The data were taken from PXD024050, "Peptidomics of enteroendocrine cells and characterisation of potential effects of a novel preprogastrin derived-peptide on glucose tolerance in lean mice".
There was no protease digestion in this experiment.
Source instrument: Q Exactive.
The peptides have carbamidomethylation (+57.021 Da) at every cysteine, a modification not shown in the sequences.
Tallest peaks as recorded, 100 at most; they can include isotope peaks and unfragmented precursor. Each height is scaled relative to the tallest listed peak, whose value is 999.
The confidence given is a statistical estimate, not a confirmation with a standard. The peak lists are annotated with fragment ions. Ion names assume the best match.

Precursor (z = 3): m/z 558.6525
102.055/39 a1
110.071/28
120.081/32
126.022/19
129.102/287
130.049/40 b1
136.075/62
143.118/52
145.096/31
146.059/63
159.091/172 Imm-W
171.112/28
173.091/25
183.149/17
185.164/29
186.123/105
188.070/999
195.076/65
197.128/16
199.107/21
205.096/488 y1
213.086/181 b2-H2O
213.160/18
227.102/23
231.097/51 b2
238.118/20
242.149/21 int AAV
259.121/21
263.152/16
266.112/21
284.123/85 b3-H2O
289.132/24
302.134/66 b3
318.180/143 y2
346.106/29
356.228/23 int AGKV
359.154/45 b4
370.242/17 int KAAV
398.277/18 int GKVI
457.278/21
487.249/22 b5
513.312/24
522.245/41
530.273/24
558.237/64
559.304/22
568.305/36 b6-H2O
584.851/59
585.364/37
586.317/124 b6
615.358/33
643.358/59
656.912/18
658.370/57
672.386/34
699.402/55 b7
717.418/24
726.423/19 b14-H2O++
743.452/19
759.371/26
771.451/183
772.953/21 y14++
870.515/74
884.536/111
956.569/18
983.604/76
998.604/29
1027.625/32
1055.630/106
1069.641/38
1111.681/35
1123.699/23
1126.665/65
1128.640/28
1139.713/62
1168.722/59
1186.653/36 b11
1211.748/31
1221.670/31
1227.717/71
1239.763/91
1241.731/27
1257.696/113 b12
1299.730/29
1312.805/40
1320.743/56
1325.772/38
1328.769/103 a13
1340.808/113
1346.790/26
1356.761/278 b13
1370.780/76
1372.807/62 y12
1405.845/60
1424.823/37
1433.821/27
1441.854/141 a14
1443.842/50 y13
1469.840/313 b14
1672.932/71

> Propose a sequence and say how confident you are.
[Acetyl]-STAGKVIKCKAAVLW (confident)